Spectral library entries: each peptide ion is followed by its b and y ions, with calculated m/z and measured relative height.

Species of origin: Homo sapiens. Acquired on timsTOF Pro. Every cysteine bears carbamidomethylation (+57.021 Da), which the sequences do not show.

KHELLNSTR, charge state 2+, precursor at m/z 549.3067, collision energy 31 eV
[266.1612]=32 b2; [276.1666]=34 y2
[363.1987]=17 y3; [477.2416]=100 y4
[508.2878]=25 b4; [590.3256]=32 y5
[703.4097]=33 y6; [832.4523]=59 y7
[969.5112]=13 y8

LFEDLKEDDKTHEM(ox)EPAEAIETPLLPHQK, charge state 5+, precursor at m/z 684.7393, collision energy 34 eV
[261.1598]=17 b2; [275.1714]=35 y2
[368.2292]=47 y6^2; [390.2024]=32 b3
[412.2303]=48 y3; [416.7556]=52 y7^2
[467.2794]=55 y8^2; [505.2293]=48 b4
[509.2831]=100 y4; [531.8007]=29 y9^2
[588.3428]=46 y10^2; [618.3134]=16 b5
[622.3671]=89 y5; [735.4512]=46 y6
[736.3568]=25 b12^2; [746.4083]=16 b6
[832.5040]=79 y7; [874.3958]=28 b14^2
[875.4509]=25 b7; [933.5516]=31 y8
[938.9171]=30 b15^2; [990.4778]=17 b8
[1022.9620]=42 b17^2; [1062.5942]=15 y9
[1087.4834]=18 b18^2; [1105.5048]=7 b9
[1123.0020]=40 b19^2; [1233.5997]=7 b10
[1244.0652]=19 b21^2; [1246.7155]=36 y11
[1294.5891]=16 b22^2

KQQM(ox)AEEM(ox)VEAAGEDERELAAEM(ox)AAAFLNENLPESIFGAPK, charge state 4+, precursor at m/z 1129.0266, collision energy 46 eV
[244.1656]=59 y2; [315.2027]=36 y3
[372.2242]=100 y4; [473.2556]=30 y9^2
[519.2925]=36 y5; [529.7977]=56 y10^2
[532.2548]=9 b4; [603.2919]=21 b5
[618.7654]=63 b10^2; [632.3766]=53 y6
[654.2839]=59 b11^2; [689.8025]=38 b12^2
[708.3619]=58 y13^2; [719.4086]=29 y7
[732.3345]=18 b6; [764.9039]=51 y14^2
[782.8345]=13 b14^2; [838.4381]=38 y15^2
[848.4512]=24 y8; [861.3771]=35 b7
[904.8693]=31 b16^2; [909.4753]=41 y17^2
[945.5040]=92 y9; [1008.4125]=29 b8
[1047.4412]=35 b18^2; [1058.5880]=57 y10
[1103.9832]=40 b19^2; [1107.4810]=33 b9
[1139.5017]=20 b20^2; [1172.6310]=15 y11
[1175.0203]=46 b21^2; [1239.5416]=14 b22^2
[1301.6736]=30 y12; [1307.5607]=29 b11
[1313.0593]=45 b23^2; [1348.5779]=31 b24^2
[1384.0964]=25 b25^2; [1415.7166]=40 y13
[1417.7051]=27 y26^2; [1419.6150]=38 b26^2
[1435.6191]=13 b13; [1493.1492]=35 b27^2

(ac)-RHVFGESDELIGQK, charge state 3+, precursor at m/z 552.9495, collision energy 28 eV
[320.1717]=84 b5^2; [332.1928]=59 y3
[336.1779]=69 b2; [384.6930]=87 b6^2
[401.7189]=82 y7^2; [428.2090]=71 b7^2
[435.2463]=100 b3; [445.2769]=100 y4
[485.7225]=58 b8^2; [550.2438]=58 b9^2
[558.3610]=66 y5; [582.3147]=59 b4
[606.7858]=67 b10^2; [639.3362]=46 b5
[687.4036]=97 y6; [768.3787]=92 b6
[802.4305]=75 y7; [889.4625]=23 y8
[970.4377]=40 b8; [1075.5266]=63 y10
[1099.4803]=52 b9; [1212.5643]=25 b10
[1222.5950]=45 y11

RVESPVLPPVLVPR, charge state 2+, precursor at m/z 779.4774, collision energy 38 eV
[272.1717]=67 y2; [371.2401]=100 y3
[385.2194]=78 b3; [472.2514]=42 b4
[484.3242]=46 y4; [668.3726]=40 b6
[680.4454]=52 y6; [777.4981]=66 y7
[781.4567]=9 b7; [878.5094]=32 b8
[890.5822]=43 y8; [1086.7034]=33 y10
[1173.7354]=31 y11; [1187.7147]=52 b11
[1401.8464]=26 y13

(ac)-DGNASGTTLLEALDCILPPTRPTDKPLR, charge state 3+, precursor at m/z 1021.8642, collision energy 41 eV
[215.0663]=20 b2; [329.1092]=100 b3
[385.2558]=15 y3; [400.1463]=53 b4
[487.1783]=45 b5; [491.7932]=5 y8^2
[513.3508]=34 y4; [544.1998]=8 b6
[590.8435]=19 y10^2; [628.3777]=2 y5
[639.3699]=93 y11^2; [645.2474]=17 b7
[695.9119]=15 y12^2; [746.2952]=26 b8
[752.4539]=5 y13^2; [826.4781]=18 y7
[832.4692]=17 y14^2; [859.3792]=10 b9
[889.9827]=11 y15^2; [946.5248]=13 y16^2
[972.4633]=11 b10; [982.0433]=20 y17^2
[982.5792]=2 y8; [1046.5646]=40 y18^2
[1101.5059]=4 b11; [1103.1067]=19 y19^2
[1159.6487]=12 y20^2; [1172.5430]=5 b12
[1210.1725]=14 y21^2; [1260.6964]=10 y22^2
[1276.1208]=12 b24^2; [1277.7324]=9 y11
[1285.6271]=12 b13; [1289.2070]=18 y23^2
[1332.7231]=19 y24^2; [1368.2417]=7 y25^2
[1425.2631]=7 y26^2; [1560.6846]=2 b15

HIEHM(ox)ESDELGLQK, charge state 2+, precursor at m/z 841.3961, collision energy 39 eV
[251.1503]=86 b2; [275.1714]=70 y2
[380.1928]=69 b3; [388.2554]=40 y3
[445.2769]=64 y4; [517.2518]=32 b4
[558.3610]=69 y5; [687.4036]=25 y6
[793.3298]=100 b6; [889.4625]=31 y8
[995.3887]=30 b8; [1018.5051]=27 y9
[1165.5405]=41 y10; [1237.5154]=52 b10
[1294.5369]=58 b11; [1302.5995]=12 y11

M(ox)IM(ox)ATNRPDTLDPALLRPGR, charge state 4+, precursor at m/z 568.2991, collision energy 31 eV
[261.1267]=8 b2; [329.1932]=12 y3
[391.7534]=11 y7^2; [408.1621]=11 b3
[440.2798]=100 y8^2; [479.1992]=13 b4
[497.7932]=13 y9^2; [580.2469]=22 b5
[598.3784]=14 y5; [604.8591]=3 y11^2
[710.8990]=14 y13^2; [711.4624]=5 y6
[879.5523]=5 y8; [896.4948]=2 y16^2
[1107.6633]=21 y10